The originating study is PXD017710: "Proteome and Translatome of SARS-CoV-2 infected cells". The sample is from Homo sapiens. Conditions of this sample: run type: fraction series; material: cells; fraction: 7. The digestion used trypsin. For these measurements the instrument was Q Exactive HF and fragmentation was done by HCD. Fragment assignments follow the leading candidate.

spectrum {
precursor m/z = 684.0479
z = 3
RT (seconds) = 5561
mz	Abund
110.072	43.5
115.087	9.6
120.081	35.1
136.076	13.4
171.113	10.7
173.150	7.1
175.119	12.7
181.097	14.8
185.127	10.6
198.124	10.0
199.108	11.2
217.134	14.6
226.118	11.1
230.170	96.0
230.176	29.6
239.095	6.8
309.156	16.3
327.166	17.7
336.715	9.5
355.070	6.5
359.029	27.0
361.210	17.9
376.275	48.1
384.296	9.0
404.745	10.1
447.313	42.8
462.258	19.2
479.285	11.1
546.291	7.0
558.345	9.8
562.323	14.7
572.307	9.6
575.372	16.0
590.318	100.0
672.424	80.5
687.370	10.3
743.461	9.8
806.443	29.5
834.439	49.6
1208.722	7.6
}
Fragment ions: y1 +K[TMT6plex] at 376.28, y2 +A at 447.31, y3 +Q at 575.37, y4 +P at 672.42, y4++ at 336.72, y5 +A at 743.46, b1 +[TMT6plex]-M at 361.21, b2 +T at 462.26, b3 +Q at 590.32, b4 +P at 687.37, b5 +F at 834.44, y3-NH3 at 558.35, b3-H2O at 572.31, a3 at 562.32, a5 at 806.44, internal-PT-CO at 171.11, internal-PT-H2O at 181.10, internal-QP-CO at 198.12, internal-PT at 199.11, internal-QP at 226.12, internal-TQP-H2O at 309.16, internal-TQP at 327.17, Imm-F at 120.08, tag ion at 230.17
Top hit: [TMT6plex]-MTQPFPTQFAPQAK[TMT6plex], high, 99%
Precursor error: +4.7 ppm | Matched intensity: 75% | Bond coverage: 10 of 13 | From protein: Isoform 4 of Protein PRRC2C (PRRC2C, Q9Y520-4) | Measured neutral mass: 2049.122 Da